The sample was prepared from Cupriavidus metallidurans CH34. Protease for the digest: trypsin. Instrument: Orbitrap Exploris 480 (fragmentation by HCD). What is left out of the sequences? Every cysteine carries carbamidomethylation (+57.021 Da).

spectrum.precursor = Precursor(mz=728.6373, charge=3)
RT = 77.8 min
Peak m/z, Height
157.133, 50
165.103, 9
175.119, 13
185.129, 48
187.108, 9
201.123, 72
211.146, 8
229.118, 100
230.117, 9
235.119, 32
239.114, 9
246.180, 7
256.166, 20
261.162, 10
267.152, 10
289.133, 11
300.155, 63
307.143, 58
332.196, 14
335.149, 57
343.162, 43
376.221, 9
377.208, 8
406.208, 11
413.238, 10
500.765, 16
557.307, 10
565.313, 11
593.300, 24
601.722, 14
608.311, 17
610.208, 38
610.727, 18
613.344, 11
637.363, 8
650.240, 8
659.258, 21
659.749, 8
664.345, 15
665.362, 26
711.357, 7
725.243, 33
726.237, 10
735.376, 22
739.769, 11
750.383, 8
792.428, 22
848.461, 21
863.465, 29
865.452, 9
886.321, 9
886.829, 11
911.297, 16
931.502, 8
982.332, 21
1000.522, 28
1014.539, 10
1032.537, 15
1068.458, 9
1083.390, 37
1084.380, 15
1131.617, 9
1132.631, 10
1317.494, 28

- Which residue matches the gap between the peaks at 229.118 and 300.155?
  The two peaks differ by 71.037; this matches alanine (A), residue mass 71.037.

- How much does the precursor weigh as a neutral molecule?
  The m/z less the proton mass (1.00728), all multiplied by 3, is 2182.890 Da.

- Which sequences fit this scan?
  VEAIFFCPHTAADN[Deamidated]CDCR
Conf.: confident
Next best: nothing close

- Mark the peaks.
  229.118  b2
201.123  a2
300.155  b3
335.149  y2
157.133  AI-CO internal
185.129  AI internal
610.208  y4
1083.390  y9
725.243  y5
235.119  PH internal
1317.494  y11
982.332  y8
659.258  y11^2
610.727  y10^2
911.297  y7
332.196  AIF internal
601.722  y10-H2O^2
175.119  y1
261.162  IF internal
413.238  b4
239.114  HT internal
650.240  y11-H2O^2

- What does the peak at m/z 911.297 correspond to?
  m/z 911.297 is due to y7, that is, the last 7 residues (ADNCDCR), charge 1+.